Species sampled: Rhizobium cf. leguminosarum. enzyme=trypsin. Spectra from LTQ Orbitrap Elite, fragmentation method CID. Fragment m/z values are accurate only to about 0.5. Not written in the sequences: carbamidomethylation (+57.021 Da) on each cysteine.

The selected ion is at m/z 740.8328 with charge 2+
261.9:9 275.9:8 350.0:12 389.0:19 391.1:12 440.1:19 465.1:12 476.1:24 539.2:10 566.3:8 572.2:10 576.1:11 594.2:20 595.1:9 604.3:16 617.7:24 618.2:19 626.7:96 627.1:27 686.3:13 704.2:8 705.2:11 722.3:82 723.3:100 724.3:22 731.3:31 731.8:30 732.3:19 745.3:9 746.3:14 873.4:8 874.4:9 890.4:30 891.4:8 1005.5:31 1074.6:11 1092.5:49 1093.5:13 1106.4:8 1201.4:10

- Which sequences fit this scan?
  DLCSDGTQQTLDK
Match confidence: very strong, 99%

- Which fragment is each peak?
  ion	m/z
y2	261.9
b3	389.0
b4 or y4	476.1
y5	604.3
y11^2+	626.7
precursor-H2O^2+	731.8
y8-NH3	873.4
y8	890.4
y8 isotope	891.4
y9	1005.5
y10	1092.5
y10 isotope	1093.5
b10	1106.4
b11-H2O	1201.4

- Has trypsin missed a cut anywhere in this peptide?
  Missed sites: 0.

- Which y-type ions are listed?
  y2, y5, y8, y9, y10 and y11.